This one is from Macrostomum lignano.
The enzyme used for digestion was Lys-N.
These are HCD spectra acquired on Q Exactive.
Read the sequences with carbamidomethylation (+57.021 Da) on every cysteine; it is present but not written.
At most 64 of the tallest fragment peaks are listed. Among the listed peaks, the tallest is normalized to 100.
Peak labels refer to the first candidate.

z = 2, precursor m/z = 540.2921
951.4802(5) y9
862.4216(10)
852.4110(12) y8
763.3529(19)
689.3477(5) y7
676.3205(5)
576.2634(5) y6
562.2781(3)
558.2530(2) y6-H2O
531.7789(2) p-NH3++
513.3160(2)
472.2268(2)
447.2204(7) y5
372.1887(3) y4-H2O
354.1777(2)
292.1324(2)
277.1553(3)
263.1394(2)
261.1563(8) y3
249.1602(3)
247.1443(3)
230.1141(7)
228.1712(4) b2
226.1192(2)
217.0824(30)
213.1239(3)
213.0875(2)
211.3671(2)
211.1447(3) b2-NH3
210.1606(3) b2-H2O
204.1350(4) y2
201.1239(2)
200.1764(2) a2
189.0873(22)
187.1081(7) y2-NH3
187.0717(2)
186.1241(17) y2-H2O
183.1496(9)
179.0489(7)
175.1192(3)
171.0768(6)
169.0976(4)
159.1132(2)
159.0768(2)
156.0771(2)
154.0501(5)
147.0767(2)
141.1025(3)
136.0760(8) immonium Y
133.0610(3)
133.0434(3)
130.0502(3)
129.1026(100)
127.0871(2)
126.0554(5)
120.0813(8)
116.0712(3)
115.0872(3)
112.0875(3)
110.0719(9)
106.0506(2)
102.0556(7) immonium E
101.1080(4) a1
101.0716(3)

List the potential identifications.
  KVYLEGEGKG | 99%

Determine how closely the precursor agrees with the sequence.
Since the calculated m/z is 540.2902, the error works out to +3.5 ppm.